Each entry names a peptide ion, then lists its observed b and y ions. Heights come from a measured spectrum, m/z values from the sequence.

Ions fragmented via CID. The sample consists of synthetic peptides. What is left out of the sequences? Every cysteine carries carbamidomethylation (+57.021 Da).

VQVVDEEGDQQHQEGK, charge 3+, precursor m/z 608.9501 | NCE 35
204.1343 1 y2+
228.1343 9 b2+
231.1214 1 y4++
299.6508 1 y5++
327.2027 4 b3+
333.1768 1 y3+
426.2711 1 b4+
427.7094 1 y7++
461.2354 1 y4+
485.2229 1 y8++
513.7336 1 y9++
541.2980 1 b5+
578.2549 1 y10++
598.2944 1 y5+
642.7762 3 y11++
670.3406 1 b6+
682.8075 1 b12++
700.2897 10 y12++
726.3529 1 y6+
746.8368 1 b13++
749.8239 35 y13++
799.3581 100 y14++
799.3832 100 b7+
811.3581 1 b14++
839.8688 1 b15++
863.3874 3 y15++
969.4385 1 y8+
971.4316 1 b9+
1026.4600 1 y9+
1099.4902 1 b10+
1155.5026 1 y10+
1227.5488 1 b11+
1284.5450 1 y11+
1399.5720 1 y12+

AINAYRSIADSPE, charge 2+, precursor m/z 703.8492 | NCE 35
245.1132 58 y2+
299.1714 2 b3+
332.1452 31 y3+
370.2085 3 b4+
445.2481 1 b8++
447.1722 8 y4+
480.7667 1 b9++
518.2093 17 y5+
519.2485 4 y9++
533.2719 2 b5+
538.2802 1 b10++
554.7671 1 y10++
581.7962 6 b11++
611.7886 11 y11++
630.3226 10 b12++
631.2933 6 y6+
668.3306 1 y12++
689.3729 12 b6+
718.3254 5 y7+
776.4050 8 b7+
874.4265 8 y8+
889.4890 55 b8+
960.5261 47 b9+
1037.4899 9 y9+
1075.5531 67 b10+
1108.5270 4 y10+
1162.5851 100 b11+
1222.5698 4 y11+
1259.6378 1 b12+

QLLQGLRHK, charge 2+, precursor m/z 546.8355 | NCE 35
242.1499 23 b2+
277.1821 1 y4++
284.1717 16 y2+
305.6928 1 y5++
355.2340 29 b3+
369.7221 8 y6++
405.2532 8 b7++
426.2641 24 y7++
440.2728 32 y3+
473.7827 75 b8++
482.8062 100 y8++
483.2926 100 b4+
553.3569 9 y4+
610.3784 76 y5+
653.3981 7 b6+
738.4370 58 y6+
809.4992 30 b7+
851.5210 60 y7+
946.5581 40 b8+
964.6050 23 y8+

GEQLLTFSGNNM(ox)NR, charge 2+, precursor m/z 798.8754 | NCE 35
289.1619 4 y2+
315.1299 14 b3+
404.6720 1 y7++
428.2140 21 b4+
436.1973 7 y3+
478.2061 3 y8++
528.7300 1 y9++
541.2980 44 b5+
550.2402 24 y4+
585.2720 3 y10++
641.8141 4 y11++
642.3457 49 b6+
664.2831 12 y5+
705.8433 14 y12++
721.3046 99 y6+
770.3646 4 y13++
789.4141 100 b7+
808.3366 60 y7+
876.4462 53 b8+
933.4677 17 b9+
955.4050 76 y8+
1047.5105 7 b10+
1056.4528 96 y9+
1161.5535 3 b11+
1169.5367 19 y10+
1282.6208 11 y11+
1308.5889 5 b12+
1410.6794 1 y12+
1422.6318 6 b13+
1539.7220 1 y13+

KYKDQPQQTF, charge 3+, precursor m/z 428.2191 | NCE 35
146.5864 1 b2++
166.0863 27 y1+
267.1339 10 y2+
268.1474 1 b4++
292.1656 1 b2+
332.1767 1 b5++
380.7030 1 b6++
395.1925 2 y3+
420.2605 1 b3+
444.7323 5 b7++
496.2458 1 y8++
508.7616 22 b8++
535.2875 1 b4+
559.2855 100 b9++
577.7775 1 y9++
620.3038 1 y5+
663.3461 1 b5+
748.3624 1 y6+
888.4574 1 b7+
1016.5160 1 b8+
1154.5476 1 y9+

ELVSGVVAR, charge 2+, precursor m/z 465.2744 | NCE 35
175.1190 7 y1+
222.6501 1 y4++
243.1339 15 b2+
246.1561 31 y2+
251.1608 1 y5++
294.6768 2 y6++
342.2024 10 b3+
344.2110 15 y7++
345.2245 100 y3+
429.2344 5 b4+
444.2929 15 y4+
486.2558 2 b5+
501.3144 35 y5+
585.3243 3 b6+
588.3464 70 y6+
684.3926 2 b7+
687.4148 25 y7+
755.4298 2 b8+
800.4988 1 y8+

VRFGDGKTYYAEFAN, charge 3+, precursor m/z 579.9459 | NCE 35
202.1263 1 b3++
204.0979 1 y2+
256.1768 1 b2+
288.1505 1 b5++
351.1663 3 y3+
380.7086 1 b7++
403.2452 1 b3+
431.2325 1 b8++
460.2667 1 b4+
480.2089 3 y4+
512.7642 15 b9++
551.2460 10 y5+
553.7613 2 y9++
575.2936 1 b5+
582.2720 1 y10++
594.2958 9 b10++
629.8144 16 b11++
632.3151 1 b6+
668.2962 1 y12++
694.3357 22 b12++
714.3093 1 y6+
741.8304 1 y13++
760.4100 1 b7+
767.8699 36 b13++
803.3884 100 b14++
861.4577 1 b8+
877.3727 1 y7+
978.4203 1 y8+
1024.5210 1 b9+
1335.5852 1 y12+

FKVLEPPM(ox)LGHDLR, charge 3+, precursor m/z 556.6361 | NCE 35
175.1190 1 y1+
202.1186 1 y3++
270.6481 1 y4++
276.1707 24 b2+
288.2030 33 y2+
299.1588 1 y5++
309.1865 1 b5++
355.7008 1 y6++
375.2391 16 b3+
403.2299 2 y3+
406.2393 1 b7++
429.2185 1 y7++
477.7449 3 y8++
479.7570 4 b8++
488.3231 7 b4+
526.2713 84 y9++
536.2990 4 b9++
540.2889 8 y4+
564.8098 1 b10++
590.7926 6 y10++
597.3104 6 y5+
617.3657 19 b5+
633.3392 1 b11++
647.3347 22 y11++
690.8527 31 b12++
696.8688 100 y12++
710.3944 5 y6+
714.4185 2 b6+
747.3947 1 b13++
760.9163 2 y13++
811.4713 1 b7+
857.4298 1 y7+
954.4825 1 y8+
958.5067 1 b8+
1051.5353 6 y9+
1071.5907 1 b9+
1128.6122 1 b10+
1180.5779 1 y10+
1380.6980 1 b12+

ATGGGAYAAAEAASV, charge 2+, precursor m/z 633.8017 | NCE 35
205.1183 23 y2+
230.1135 2 b3+
276.1554 5 y3+
287.1350 1 b4+
344.1565 2 b5+
347.1925 11 y4+
415.1936 8 b6+
476.2351 28 y5+
547.2722 35 y6+
578.2569 16 b7+
618.3093 27 y7+
649.2940 16 b8+
689.3464 20 y8+
720.3311 32 b9+
791.3682 34 b10+
852.4098 13 y9+
920.4108 36 b11+
923.4469 1 y10+
980.4683 2 y11+
991.4479 25 b12+
1037.4899 1 y12+
1062.4851 100 b13+
1094.5112 2 y13+
1149.5171 12 b14+

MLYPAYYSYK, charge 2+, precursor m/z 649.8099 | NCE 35
245.1318 19 b2+
310.1761 1 y2+
362.1711 1 y5++
397.2082 2 y3+
408.1952 30 b3+
446.2160 5 y7++
505.2479 1 b4+
527.7477 58 y8++
560.2715 2 y4+
576.2850 1 b5+
584.2897 1 y9++
723.3348 3 y5+
739.3484 2 b6+
794.3719 3 y6+
891.4247 100 y7+
902.4117 1 b7+
989.4437 1 b8+
1054.4880 42 y8+
1152.5071 1 b9+
1167.5721 3 y9+

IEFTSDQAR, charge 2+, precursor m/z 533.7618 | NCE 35
175.1190 3 y1+
243.1339 32 b2+
245.1244 1 y4++
246.1561 7 y2+
288.6404 1 y5++
339.1643 2 y6++
374.2146 4 y3+
390.2024 9 b3+
412.6985 15 y7++
477.2198 5 y8++
489.2416 13 y4+
491.2500 8 b4+
576.2736 18 y5+
578.2820 2 b5+
677.3213 24 y6+
693.3090 2 b6+
821.3676 2 b7+
824.3897 100 y7+
892.4047 3 b8+
953.4323 4 y8+

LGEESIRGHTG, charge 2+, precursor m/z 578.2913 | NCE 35
171.1128 2 b2+
177.0870 5 y2+
264.1379 1 y5++
300.1554 8 b3+
314.1459 3 y3+
364.1959 2 y7++
371.1674 7 y4+
393.2112 1 b7++
429.1980 22 b4+
490.2514 97 b9++
493.2385 27 y9++
516.2300 6 b5+
521.7493 51 y10++
527.2685 30 y5+
540.7753 100 b10++
629.3141 2 b6+
640.3525 16 y6+
727.3846 42 y7+
785.4152 25 b7+
842.4366 9 b8+
856.4272 20 y8+
979.4955 29 b9+
985.4697 6 y9+
1042.4912 6 y10+